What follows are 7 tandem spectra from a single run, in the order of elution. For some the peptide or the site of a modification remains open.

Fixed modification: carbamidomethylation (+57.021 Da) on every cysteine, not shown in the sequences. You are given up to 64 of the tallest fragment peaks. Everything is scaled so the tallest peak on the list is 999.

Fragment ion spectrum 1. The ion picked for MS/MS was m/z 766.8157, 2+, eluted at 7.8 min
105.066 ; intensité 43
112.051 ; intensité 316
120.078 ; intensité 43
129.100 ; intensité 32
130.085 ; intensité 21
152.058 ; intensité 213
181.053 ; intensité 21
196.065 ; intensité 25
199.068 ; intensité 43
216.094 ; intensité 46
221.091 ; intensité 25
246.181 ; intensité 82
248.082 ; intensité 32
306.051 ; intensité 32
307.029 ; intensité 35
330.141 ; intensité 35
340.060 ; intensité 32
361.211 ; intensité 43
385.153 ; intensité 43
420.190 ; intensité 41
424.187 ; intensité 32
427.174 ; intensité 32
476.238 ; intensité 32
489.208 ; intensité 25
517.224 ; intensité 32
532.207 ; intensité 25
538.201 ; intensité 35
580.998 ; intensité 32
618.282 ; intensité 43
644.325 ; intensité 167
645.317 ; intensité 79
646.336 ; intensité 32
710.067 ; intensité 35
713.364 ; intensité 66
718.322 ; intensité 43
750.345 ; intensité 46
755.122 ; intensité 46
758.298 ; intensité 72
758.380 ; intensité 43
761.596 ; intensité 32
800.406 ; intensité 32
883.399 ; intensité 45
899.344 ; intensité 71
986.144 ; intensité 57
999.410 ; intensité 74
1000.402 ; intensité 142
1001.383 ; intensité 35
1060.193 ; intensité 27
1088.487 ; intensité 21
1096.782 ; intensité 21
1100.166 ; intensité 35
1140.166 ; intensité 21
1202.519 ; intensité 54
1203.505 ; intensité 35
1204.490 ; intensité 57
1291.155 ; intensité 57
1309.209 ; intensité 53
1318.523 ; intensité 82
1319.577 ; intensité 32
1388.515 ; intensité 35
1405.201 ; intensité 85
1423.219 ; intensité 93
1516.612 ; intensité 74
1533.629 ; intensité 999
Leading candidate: SQNGFTSS(ph)PADDVK (prob. 80%); or SQNGFT(ph)SSPADDVK (prob. 5%)
Too few site-determining ions to place the modification firmly.
Neutral mass: 1531.617 Da
Explained peaks (best match):
  130.085 y1-NH3
  199.068 b2-NH3
  246.181 y2
  330.141 b3
  361.211 y3
  476.238 y4
  644.325 y6
  713.364 y7-H3PO4
  758.298 precursor-NH3++
  999.410 y9
  1203.505 y11

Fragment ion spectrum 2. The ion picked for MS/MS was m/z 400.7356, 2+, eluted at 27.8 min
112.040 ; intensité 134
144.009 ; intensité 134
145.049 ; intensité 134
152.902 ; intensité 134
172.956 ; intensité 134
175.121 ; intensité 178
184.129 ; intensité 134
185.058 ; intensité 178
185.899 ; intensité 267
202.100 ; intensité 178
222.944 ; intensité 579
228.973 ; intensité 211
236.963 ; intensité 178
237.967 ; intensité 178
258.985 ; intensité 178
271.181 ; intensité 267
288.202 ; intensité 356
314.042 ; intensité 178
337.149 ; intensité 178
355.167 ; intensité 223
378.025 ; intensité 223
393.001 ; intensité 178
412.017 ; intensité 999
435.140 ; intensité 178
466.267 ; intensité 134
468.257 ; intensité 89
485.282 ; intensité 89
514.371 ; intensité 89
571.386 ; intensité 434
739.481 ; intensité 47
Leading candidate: no peptide assigned
Neutral mass: 799.457 Da

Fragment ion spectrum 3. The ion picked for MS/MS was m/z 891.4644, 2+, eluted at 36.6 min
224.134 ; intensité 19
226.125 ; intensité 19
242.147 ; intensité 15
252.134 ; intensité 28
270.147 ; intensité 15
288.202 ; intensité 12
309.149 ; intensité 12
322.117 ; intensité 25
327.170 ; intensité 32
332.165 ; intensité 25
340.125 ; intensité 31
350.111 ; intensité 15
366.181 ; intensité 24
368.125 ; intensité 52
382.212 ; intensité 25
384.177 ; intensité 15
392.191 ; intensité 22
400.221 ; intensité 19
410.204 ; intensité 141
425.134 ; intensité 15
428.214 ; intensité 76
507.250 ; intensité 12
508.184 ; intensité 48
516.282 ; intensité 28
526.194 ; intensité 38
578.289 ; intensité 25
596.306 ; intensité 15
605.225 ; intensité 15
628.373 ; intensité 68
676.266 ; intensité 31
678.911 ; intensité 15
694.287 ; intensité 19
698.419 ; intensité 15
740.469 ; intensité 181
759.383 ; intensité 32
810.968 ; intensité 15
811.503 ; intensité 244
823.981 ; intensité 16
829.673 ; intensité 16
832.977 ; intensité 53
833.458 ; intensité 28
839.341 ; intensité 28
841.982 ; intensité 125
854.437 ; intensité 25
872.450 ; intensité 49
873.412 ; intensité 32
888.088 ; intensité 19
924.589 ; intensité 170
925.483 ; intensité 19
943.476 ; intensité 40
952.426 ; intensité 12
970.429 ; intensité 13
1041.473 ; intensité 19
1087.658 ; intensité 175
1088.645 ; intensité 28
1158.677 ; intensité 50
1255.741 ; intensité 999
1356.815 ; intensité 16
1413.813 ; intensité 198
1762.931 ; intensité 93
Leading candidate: unassigned
Neutral mass: 1780.914 Da

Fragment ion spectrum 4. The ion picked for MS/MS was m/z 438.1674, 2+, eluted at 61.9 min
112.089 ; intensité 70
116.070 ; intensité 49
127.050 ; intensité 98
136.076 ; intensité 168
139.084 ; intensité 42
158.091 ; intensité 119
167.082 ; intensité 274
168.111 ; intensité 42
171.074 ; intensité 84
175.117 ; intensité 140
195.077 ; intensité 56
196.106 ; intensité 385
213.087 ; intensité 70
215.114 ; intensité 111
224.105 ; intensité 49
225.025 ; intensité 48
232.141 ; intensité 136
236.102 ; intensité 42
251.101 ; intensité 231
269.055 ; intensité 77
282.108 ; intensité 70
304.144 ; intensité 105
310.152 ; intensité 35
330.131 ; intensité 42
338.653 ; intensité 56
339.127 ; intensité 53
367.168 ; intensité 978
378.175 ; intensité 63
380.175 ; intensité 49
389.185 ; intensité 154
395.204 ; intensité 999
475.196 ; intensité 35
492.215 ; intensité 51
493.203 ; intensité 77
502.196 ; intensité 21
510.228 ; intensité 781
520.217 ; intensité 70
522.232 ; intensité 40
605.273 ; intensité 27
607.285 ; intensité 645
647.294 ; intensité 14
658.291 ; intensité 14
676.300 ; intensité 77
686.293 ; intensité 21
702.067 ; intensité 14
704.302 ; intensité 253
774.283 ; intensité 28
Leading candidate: TS(ph)PDYGR (prob. 99%)
PTMs: phosphorylation on S2 | Backbone bonds with an ion: 6 of 6 | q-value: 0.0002 | Neutral mass: 874.320 Da
Explained peaks:
  136.076 immonium Y
  158.091 y1-NH3
  171.074 b2-H3PO4
  175.117 y1
  213.087 int PD
  215.114 y2-NH3
  232.141 y2
  269.055 b2
  304.144 y5++
  338.653 y6-H3PO4++
  378.175 y3-NH3
  389.185 precursor-H3PO4++
  395.204 y3
  492.215 y4-H2O
  493.203 y4-NH3
  510.228 y4
  607.285 y5
  676.300 y6-H3PO4
  774.283 y6

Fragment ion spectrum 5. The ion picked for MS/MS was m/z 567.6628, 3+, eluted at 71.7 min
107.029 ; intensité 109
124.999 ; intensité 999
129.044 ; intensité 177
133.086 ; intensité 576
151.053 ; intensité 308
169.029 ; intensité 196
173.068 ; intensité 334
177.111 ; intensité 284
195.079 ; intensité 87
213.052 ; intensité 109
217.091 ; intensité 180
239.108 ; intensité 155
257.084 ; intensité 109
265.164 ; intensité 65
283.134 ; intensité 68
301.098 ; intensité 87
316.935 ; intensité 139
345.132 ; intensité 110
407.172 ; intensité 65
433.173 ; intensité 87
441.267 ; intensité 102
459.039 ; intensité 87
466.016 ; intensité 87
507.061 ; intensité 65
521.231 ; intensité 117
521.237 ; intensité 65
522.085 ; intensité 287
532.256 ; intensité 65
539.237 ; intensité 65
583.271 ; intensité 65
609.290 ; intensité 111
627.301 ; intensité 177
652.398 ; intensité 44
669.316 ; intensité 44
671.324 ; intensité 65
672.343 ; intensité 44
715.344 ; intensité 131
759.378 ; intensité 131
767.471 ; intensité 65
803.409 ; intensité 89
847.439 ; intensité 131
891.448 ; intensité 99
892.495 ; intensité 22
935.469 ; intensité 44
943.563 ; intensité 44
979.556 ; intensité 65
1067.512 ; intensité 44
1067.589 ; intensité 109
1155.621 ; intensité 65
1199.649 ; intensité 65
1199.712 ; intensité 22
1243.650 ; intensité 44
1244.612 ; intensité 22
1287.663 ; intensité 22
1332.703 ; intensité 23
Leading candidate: none found
Neutral mass: 1699.967 Da

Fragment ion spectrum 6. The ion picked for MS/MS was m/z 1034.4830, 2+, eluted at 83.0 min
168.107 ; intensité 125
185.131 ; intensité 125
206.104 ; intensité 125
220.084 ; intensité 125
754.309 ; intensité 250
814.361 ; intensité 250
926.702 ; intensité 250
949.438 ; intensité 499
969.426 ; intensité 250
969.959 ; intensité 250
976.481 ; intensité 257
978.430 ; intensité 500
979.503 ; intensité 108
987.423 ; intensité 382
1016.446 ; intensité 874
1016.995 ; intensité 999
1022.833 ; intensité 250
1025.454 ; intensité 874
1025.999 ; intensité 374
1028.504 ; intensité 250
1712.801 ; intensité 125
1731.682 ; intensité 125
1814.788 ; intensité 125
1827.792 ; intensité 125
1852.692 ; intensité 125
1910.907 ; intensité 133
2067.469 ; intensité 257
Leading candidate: unknown
Neutral mass: 2066.951 Da

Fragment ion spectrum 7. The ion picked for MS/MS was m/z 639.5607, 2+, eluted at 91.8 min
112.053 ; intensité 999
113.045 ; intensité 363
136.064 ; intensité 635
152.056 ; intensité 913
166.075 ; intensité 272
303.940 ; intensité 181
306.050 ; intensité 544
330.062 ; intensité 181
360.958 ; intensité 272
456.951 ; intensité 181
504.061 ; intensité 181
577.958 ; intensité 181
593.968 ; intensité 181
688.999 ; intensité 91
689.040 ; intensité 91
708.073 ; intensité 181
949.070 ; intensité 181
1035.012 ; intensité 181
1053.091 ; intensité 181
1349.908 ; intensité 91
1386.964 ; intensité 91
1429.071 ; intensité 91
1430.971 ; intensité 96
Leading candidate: unassigned
Neutral mass: 1277.107 Da

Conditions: Source organism: Arabidopsis thaliana. Digestion of the proteins employed trypsin. Which instrument? TripleTOF 5600.